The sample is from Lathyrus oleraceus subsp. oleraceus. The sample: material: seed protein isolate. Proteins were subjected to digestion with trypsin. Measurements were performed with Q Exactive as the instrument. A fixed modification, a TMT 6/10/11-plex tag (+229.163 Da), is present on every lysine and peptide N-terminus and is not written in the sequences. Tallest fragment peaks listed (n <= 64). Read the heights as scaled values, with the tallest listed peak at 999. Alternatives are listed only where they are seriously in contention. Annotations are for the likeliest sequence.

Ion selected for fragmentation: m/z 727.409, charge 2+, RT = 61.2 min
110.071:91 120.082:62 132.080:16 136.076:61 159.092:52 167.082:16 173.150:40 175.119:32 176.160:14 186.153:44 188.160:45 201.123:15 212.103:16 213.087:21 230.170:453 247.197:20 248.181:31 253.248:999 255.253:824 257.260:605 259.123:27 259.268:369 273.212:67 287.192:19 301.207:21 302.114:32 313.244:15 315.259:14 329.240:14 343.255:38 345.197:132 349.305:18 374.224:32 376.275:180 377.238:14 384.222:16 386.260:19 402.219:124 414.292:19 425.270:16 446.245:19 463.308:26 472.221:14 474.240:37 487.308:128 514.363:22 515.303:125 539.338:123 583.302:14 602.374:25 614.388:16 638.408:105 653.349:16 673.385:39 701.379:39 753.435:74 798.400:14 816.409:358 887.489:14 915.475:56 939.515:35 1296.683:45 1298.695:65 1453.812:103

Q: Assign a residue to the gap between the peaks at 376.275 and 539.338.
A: A residue mass of 163.063, that of tyrosine (Y), matches the observed gap of 163.063.

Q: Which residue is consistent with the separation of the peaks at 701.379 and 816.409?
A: A residue mass of 115.027, that of aspartate (D), matches the observed gap of 115.030.

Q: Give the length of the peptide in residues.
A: The peptide is 8 residues long.

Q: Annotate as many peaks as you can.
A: 376.275 is y1 +K, 539.338 is y2 +Y, 638.408 is y3 +V, 753.435 is y4 +D, 939.515 is y5 +W, 345.197 is b1 +D, 402.219 is b2 +G, 515.303 is b3 +L, 701.379 is b4 +W, 816.409 is b5 +D, 915.475 is b6 +V, 798.400 is b5-H2O, 374.224 is a2, 487.308 is a3, 673.385 is a4, 1453.812 is parent, 472.221 is GLWD internal, 136.076 is imm(Y), 159.092 is imm(W), 230.170 is whole tag

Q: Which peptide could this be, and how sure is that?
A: DGLWDVYK, probability 0.99

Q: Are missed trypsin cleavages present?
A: No site was missed.

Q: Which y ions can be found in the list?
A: y1, y2, y3, y4 and y5.

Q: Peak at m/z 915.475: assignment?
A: The ion observed at m/z 915.475 is b6. It represents the first 6 residues (DGLWDV), charge 1+.